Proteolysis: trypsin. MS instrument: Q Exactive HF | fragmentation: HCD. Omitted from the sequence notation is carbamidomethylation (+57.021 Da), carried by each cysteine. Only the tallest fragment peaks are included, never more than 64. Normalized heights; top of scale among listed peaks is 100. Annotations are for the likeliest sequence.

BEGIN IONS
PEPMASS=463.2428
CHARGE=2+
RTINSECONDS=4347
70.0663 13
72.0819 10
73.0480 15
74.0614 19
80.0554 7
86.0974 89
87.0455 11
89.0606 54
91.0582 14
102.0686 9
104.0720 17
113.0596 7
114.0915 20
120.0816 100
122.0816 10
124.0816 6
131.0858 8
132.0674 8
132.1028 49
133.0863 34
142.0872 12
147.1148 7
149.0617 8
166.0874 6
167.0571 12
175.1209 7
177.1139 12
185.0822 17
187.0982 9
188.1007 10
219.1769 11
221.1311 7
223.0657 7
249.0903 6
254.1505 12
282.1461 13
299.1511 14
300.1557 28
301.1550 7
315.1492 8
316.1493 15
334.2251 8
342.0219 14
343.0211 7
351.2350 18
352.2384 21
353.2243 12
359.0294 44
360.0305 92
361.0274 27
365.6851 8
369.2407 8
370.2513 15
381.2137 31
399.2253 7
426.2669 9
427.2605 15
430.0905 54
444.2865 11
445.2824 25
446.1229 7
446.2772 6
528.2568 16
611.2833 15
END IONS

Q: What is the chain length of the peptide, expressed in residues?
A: It has 8 residues.

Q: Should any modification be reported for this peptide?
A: Modified: yes (formylation on the N-terminus and oxidation on M5).

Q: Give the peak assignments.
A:
| m/z | ion |
|---|---|
| 72.0819 | Imm-V |
| 74.0614 | Imm-T |
| 86.0974 | Imm-L/I |
| 114.0915 | a1 |
| 120.0816 | Imm-F |
| 132.1028 | y1 |
| 142.0872 | b1 |
| 282.1461 | b3-H2O |
| 300.1557 | b3 |
| 381.2137 | b4-H2O |
| 399.2253 | b4 |
| 528.2568 | b5-H2O |

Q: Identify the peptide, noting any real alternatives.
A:
  [+27.9949]-IGTVM[+15.9949]TFL | 90%